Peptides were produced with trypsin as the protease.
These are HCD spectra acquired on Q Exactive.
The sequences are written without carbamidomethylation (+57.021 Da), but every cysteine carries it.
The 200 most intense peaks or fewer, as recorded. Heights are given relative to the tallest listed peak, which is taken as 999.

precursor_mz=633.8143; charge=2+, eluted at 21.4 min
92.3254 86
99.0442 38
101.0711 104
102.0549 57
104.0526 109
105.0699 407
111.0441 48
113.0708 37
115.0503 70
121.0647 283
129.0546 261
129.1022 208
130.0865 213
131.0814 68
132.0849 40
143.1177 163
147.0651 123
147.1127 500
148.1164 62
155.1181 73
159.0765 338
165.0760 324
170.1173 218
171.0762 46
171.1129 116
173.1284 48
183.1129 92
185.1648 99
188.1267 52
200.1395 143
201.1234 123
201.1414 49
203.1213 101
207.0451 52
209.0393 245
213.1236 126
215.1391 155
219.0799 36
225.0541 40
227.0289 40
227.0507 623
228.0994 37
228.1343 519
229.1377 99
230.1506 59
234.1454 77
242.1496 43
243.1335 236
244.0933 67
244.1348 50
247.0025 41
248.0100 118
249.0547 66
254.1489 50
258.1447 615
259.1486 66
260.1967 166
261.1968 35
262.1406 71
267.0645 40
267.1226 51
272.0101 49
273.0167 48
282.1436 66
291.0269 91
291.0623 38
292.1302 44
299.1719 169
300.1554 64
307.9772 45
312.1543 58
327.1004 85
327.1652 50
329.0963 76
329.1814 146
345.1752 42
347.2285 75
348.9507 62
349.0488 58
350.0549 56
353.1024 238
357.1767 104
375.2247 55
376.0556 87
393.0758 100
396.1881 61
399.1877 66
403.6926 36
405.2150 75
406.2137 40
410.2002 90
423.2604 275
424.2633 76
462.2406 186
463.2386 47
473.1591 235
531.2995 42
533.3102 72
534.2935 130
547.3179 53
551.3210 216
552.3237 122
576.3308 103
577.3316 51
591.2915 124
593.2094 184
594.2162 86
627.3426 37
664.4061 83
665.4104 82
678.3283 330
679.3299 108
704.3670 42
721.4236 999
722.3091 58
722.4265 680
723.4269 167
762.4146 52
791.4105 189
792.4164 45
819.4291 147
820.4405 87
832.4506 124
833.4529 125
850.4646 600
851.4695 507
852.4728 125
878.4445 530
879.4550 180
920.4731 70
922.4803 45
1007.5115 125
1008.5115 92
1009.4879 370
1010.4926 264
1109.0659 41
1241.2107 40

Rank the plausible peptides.
TGVMSISESLDK
How sure: very high, 99%

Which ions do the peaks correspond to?
* 102.0549 = immonium E
* 104.0526 = immonium M
* 129.1022 = y1-H2O
* 130.0865 = y1-NH3
* 131.0814 = a2
* 147.1127 = y1
* 148.1164 = y1 13C
* 159.0765 = b2
* 230.1506 = a3
* 258.1447 = b3
* 259.1486 = b3 13C
* 262.1406 = y2
* 375.2247 = y3
* 591.2915 = y5
* 678.3283 = y6
* 679.3299 = y6 13C
* 791.4105 = y7
* 792.4164 = y7 13C
* 878.4445 = y8
* 879.4550 = y8 13C
* 1009.4879 = y9
* 1010.4926 = y9 13C

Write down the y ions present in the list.
y1, y2, y3, y5, y6, y7, y8 and y9.

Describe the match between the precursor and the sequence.
The computed m/z is 633.8159; the error is therefore -2.6 ppm.